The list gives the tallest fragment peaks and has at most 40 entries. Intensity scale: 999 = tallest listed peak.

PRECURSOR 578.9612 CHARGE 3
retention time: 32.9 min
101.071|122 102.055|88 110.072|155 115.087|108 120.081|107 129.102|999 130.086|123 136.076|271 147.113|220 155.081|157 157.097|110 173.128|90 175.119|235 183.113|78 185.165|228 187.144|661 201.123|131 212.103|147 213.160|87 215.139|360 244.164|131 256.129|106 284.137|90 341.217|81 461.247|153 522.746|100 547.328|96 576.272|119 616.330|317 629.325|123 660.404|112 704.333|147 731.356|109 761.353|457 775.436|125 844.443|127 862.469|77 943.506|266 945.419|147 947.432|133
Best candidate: GVPGTISM(ox)NSDLNTGKK
Assignment confidence: very likely, 90%
Modifications: oxidation on M8
Share of listed intensity explained: 30%
Backbone bonds with an ion: 6 of 16
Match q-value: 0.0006
Protein: ENL/AF9-related, isoform B (ear, A0A0B4KG69)
Organism: Drosophila melanogaster
Precursor neutral mass: 1733.862 Da
Peaks accounted for: 129.102 -> a2 | 130.086 -> y1-NH3 | 147.113 -> y1 | 157.097 -> b2 | 256.129 -> int. PGT | 547.328 -> y5 | 660.404 -> y6 | 704.333 -> y13-NH3^2+ | 775.436 -> y7 | 844.443 -> y8-H2O | 862.469 -> y8

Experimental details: The sample was sourced from Drosophila melanogaster. Digestion was done with trypsin. Spectra were recorded on Q Exactive using HCD fragmentation.